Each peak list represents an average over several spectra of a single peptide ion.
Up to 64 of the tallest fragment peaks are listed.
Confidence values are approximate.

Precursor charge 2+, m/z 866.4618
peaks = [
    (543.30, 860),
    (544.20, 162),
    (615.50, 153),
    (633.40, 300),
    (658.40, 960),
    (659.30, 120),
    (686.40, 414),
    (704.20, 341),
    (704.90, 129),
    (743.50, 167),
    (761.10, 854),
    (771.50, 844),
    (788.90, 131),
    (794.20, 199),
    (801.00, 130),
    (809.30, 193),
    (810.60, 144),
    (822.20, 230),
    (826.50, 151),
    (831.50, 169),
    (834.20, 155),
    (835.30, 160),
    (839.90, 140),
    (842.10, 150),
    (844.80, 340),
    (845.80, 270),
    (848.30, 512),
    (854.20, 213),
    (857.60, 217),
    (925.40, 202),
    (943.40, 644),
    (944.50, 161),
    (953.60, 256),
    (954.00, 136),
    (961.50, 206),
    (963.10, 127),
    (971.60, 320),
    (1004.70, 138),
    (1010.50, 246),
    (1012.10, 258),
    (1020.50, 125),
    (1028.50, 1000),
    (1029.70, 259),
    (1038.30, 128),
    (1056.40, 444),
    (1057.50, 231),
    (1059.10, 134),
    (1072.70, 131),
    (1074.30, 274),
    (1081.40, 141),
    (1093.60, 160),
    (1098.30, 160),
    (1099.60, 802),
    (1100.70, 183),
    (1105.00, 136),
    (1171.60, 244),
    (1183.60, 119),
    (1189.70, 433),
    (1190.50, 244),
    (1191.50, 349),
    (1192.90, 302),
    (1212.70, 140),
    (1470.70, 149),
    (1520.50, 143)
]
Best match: FDLGSIAGTVLDPLADK [99%]
Modifications: none
Formula: C78H126N18O26
Cleavages seen: 8 of 16
Stretches of unproven order: F1-S5, T9-V10, P13-A15, D16-K17
Marked peaks:
y10	1028.50
y6	658.40
y5	543.30
y7	771.50
y11	1099.60
b10-18	943.40
b12	1189.70
b7-18	686.40
b7	704.20
y9	971.60
b6	633.40
y10 M+1	1029.70
y9-18	953.60
b12-18	1171.60
b12 M+1	1190.50
p-18(2+)	857.60
b10	961.50
y11 M+1	1100.70
b8-18	743.50
y5 M+1	544.20
b10-18 M+1	944.50
b15	1470.70
y12	1212.70
y6 M+1	659.30

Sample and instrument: Sample source (organism): Schizosaccharomyces pombe. Fragmentation method: CID. Low-resolution MS/MS; allow 0.5 m/z on fragment masses.